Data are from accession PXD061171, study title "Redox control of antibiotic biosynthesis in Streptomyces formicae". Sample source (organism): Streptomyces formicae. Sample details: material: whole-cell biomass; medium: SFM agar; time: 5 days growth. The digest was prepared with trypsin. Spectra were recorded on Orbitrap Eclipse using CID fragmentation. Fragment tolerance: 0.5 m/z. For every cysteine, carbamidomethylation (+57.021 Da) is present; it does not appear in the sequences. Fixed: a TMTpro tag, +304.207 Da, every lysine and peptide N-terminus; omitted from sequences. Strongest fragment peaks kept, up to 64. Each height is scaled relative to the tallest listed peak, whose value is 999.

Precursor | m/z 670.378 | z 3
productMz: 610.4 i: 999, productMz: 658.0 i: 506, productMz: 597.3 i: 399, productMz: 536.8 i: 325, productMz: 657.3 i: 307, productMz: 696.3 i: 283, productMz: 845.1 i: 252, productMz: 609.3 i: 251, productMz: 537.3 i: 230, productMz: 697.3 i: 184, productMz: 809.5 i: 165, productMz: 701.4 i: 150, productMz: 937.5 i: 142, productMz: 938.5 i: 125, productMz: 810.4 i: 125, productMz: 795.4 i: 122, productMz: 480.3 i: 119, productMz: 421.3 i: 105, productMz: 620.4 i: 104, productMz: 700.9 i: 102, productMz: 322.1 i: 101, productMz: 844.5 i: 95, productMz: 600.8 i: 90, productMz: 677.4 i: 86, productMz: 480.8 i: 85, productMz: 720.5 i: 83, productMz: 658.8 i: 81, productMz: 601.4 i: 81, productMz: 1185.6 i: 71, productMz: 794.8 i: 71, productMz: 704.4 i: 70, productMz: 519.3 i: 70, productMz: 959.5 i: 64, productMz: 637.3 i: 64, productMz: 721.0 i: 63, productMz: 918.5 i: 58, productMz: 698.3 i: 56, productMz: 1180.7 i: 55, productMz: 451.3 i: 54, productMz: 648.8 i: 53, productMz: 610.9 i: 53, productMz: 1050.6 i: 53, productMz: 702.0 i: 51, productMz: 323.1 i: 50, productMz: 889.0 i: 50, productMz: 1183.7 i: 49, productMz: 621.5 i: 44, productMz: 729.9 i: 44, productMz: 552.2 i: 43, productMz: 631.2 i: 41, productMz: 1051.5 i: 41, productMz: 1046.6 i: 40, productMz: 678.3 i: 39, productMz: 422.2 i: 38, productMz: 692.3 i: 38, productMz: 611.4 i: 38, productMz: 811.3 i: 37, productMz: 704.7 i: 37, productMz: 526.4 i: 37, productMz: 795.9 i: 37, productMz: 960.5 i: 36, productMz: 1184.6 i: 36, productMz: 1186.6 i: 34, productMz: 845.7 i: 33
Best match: TLTGPGQLQLSGMVFR
Assignment confidence: secure, 99%
Modified residues: only the fixed ones
Calculated mass: 2008.1100 Da
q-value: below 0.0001
Taxon: Streptomyces formicae
Residues the ladder does not order: T1-L2, P5-Q7, F15-R16
Assigned peaks:
322.1  y_2
421.3  y_3
552.2  y_4
609.3  y_5
696.3  y_6
809.5  y_7
937.5  y_8
1050.6  y_9
519.3  b_2
620.4  b_3
677.4  b_4
959.5  b_7
480.3  b_7^2+
536.8  b_8^2+
600.8  b_9^2+
657.3  b_10^2+
701.4  b_11^2+
795.4  b_13^2+
844.5  b_14^2+
1183.7  b_9-17
720.5  b_12-18^2+
422.2  y_3 13C
621.5  b_3 13C
960.5  b_7 13C
1051.5  y_9 13C
1184.6  b_9-17 13C